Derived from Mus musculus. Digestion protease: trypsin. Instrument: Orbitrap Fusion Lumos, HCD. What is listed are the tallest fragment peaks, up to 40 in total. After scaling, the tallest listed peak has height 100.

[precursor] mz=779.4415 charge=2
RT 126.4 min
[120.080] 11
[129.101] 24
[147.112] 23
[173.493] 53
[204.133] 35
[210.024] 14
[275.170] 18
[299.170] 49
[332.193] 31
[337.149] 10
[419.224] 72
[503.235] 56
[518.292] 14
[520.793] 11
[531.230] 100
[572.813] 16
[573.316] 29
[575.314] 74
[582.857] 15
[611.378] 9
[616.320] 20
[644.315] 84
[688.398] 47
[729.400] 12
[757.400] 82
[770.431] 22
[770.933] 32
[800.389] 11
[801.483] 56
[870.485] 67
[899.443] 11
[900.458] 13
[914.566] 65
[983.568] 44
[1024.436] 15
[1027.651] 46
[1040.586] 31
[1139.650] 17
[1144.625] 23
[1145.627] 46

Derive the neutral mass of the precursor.
Neutral mass: 1556.868 Da; formula: (m/z − 1.00728) × 2.

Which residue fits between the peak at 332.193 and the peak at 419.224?
The two peaks differ by 87.031; this matches serine (S), residue mass 87.032.

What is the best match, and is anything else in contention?
  (-17.03)-QPQGHLLLIGVSGAGK (prob. 0.99)

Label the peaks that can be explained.
y1-H2O at 129.101, y1 at 147.112, y2 at 204.133, y3 at 275.170, y4 at 332.193, b3 at 337.149, y5 at 419.224, a5 at 503.235, y6 at 518.292, b10^2 at 520.793, b5 at 531.230, y7 at 575.314, y12^2 at 582.857, a6 at 616.320, b6 at 644.315, y8 at 688.398, a7 at 729.400, b7 at 757.400, precursor-H2O^2 at 770.431, precursor-NH3^2 at 770.933, y9 at 801.483, b8 at 870.485, y10 at 914.566, b9 at 983.568, y11 at 1027.651, b10 at 1040.586, b11 at 1139.650

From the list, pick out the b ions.
b3, b5, b6, b7, b8, b9, b10 and b11.